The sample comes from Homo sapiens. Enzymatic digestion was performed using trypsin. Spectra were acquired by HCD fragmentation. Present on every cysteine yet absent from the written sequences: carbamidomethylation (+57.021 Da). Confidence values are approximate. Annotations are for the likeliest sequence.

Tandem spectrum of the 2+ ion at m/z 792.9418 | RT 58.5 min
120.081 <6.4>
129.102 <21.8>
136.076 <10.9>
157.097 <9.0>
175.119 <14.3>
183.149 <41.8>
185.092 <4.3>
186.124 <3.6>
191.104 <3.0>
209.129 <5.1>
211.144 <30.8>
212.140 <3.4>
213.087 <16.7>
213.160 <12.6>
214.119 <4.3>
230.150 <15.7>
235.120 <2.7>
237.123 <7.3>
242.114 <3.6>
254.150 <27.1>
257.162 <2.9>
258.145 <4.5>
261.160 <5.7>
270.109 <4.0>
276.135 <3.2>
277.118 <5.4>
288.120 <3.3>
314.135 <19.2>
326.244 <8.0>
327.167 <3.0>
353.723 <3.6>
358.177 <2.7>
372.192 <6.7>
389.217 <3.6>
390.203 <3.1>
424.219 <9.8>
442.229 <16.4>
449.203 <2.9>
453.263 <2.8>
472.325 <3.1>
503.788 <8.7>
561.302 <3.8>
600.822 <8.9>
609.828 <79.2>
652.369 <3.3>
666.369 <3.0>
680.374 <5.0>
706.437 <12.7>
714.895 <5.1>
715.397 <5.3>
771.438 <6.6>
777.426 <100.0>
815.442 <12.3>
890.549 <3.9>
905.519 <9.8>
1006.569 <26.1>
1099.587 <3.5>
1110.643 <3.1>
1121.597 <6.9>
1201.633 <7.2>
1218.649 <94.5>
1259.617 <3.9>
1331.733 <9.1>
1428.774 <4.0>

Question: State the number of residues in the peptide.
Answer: It contains 14 residues.

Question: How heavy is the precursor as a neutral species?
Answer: 1583.869 Da, which is the difference m/z − 1.00728 multiplied by 2.

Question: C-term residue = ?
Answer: The residue is arginine (R).

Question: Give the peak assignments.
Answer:
m/z 175.119: y1
m/z 777.426: y7
m/z 389.217: y7^2
m/z 1006.569: y9
m/z 503.788: y9^2
m/z 1121.597: y10
m/z 561.302: y10^2
m/z 1218.649: y11
m/z 609.828: y11^2
m/z 1331.733: y12
m/z 666.369: y12^2
m/z 1428.774: y13
m/z 714.895: y13^2
m/z 157.097: b1
m/z 254.150: b2
m/z 453.263: b8^2
m/z 1201.633: y11-NH3
m/z 600.822: y11-H2O^2
m/z 129.102: a1
m/z 183.149: internal PI-CO
m/z 185.092: internal PD-CO
m/z 211.144: internal PI
m/z 212.140: internal TK-H2O
m/z 213.087: internal PD
m/z 230.150: internal TK
m/z 314.135: internal PDT
m/z 442.229: internal PDTK
m/z 652.369: internal PIPDTK
m/z 120.081: F immonium
m/z 715.397: y13^2 iso1

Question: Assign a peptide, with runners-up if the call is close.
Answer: (carb)-IPIPDTKPGTFSLR - 0.99